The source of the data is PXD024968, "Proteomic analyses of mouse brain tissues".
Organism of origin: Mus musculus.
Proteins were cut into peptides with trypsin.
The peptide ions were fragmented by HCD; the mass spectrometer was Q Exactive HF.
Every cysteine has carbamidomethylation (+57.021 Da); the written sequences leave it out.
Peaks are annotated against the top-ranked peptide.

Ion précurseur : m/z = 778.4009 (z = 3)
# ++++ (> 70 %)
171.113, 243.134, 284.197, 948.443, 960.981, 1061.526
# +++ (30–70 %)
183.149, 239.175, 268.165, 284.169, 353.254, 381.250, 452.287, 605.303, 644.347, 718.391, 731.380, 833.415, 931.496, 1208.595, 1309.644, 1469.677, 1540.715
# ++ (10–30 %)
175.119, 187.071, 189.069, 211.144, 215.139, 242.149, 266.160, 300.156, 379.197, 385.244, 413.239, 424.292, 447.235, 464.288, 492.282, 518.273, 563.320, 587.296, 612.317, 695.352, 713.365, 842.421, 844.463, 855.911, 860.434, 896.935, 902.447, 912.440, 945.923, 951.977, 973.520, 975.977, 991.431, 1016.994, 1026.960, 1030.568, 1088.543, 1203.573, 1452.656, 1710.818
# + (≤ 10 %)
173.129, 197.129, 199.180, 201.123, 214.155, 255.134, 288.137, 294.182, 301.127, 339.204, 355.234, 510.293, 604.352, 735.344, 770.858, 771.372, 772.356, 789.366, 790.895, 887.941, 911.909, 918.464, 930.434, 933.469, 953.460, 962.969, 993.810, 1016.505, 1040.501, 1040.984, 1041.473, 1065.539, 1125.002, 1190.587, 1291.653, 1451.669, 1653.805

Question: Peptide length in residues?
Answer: The peptide has 21 residues.

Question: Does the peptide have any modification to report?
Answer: No, none to report.

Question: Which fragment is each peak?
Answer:
- 171.11: b2
- 173.13: internal IS-CO
- 183.15: internal PL-CO
- 201.12: internal IS
- 211.14: internal PL
- 215.14: internal LE-CO
- 242.15: internal GLA
- 243.13: internal LE
- 266.16: y2-H2O
- 268.17: internal PLG
- 284.17: y2
- 284.20: b3
- 301.13: internal YH
- 355.23: internal LGLA
- 381.25: internal PLGL
- 385.24: a4
- 413.24: b4
- 447.24: y3
- 452.29: internal PLGLA
- 492.28: b5-H2O
- 510.29: b5
- 518.27: y4
- 587.30: y5-H2O
- 605.30: y5
- 612.32: internal PLGLAC
- 718.39: y6
- 735.34: y12++
- 770.86: y13++
- 833.42: y7
- 855.91: y15++
- 930.43: y8-H2O
- 948.44: y8
- 951.98: y17-H2O++
- 960.98: y17++
- 1016.51: y18-H2O++
- 1016.99: y18-NH3++
- 1061.53: y9
- 1190.59: y10-H2O
- 1208.60: y10
- 1309.64: y11
- 1451.67: y12-H2O
- 1452.66: y12-NH3
- 1469.68: y12
- 1540.72: y13
- 1653.81: y14
- 1710.82: y15

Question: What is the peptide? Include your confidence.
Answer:
- GLLEPLGLACTFIDDISAYHK 99%

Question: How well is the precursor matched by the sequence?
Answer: Using the theoretical m/z of 778.3997, one obtains an error of +1.5 ppm.

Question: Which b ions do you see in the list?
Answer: b2, b3, b4 and b5.

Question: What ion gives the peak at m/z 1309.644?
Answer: The identity of the m/z 1309.644 peak is y11: the last 11 residues (TFIDDISAYHK), charge 1+.